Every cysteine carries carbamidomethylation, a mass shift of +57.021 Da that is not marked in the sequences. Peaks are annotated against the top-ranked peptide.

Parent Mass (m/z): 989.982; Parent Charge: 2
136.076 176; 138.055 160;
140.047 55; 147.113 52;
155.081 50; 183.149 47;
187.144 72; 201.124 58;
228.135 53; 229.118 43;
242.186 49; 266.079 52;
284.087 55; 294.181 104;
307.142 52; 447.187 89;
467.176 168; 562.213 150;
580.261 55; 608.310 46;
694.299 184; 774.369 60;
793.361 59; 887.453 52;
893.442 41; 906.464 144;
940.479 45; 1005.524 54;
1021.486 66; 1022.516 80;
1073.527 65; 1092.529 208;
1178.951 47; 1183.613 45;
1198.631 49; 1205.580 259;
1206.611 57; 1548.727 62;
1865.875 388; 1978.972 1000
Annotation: 136.076 -> imm(Y), 147.113 -> y1, 155.081 -> int. PG, 183.149 -> a2, 201.124 -> int. DI-CO, 228.135 -> int. NL, 229.118 -> int. DI, 307.142 -> y2, 447.187 -> int. PGYE, 467.176 -> y3, 562.213 -> int. PGYED, 580.261 -> y4, 694.299 -> y5, 774.369 -> b7, 793.361 -> y6, 887.453 -> b8, 906.464 -> y7, 940.479 -> b9-H2O, 1021.486 -> y8, 1073.527 -> b10, 1092.529 -> y9, 1205.580 -> y10, 1548.727 -> y13, 1865.875 -> y16, 1978.972 -> precursor
Assignment: IPGYEDVLADIVNLCCK
Estimated confidence: 0.99
Mods: only the fixed ones | Molecular formula: C86H139N21O28S2 | Protein match: CYRIA/CYRIB Rac1 binding domain-containing protein (NEMVEDRAFT_v1g242616, A7S3J0) | Species: Nematostella vectensis | Precursor neutral mass: 1977.949 Da | Order not shown by the fragments: P2-Y4, E5-V7

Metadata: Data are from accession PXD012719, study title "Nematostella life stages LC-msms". The sample comes from Nematostella vectensis. The proteins underwent trypsin digestion. Instrument used: Q Exactive. Peaks come from MaxQuant's processed lists, in which most multiply charged fragments are given as 1+.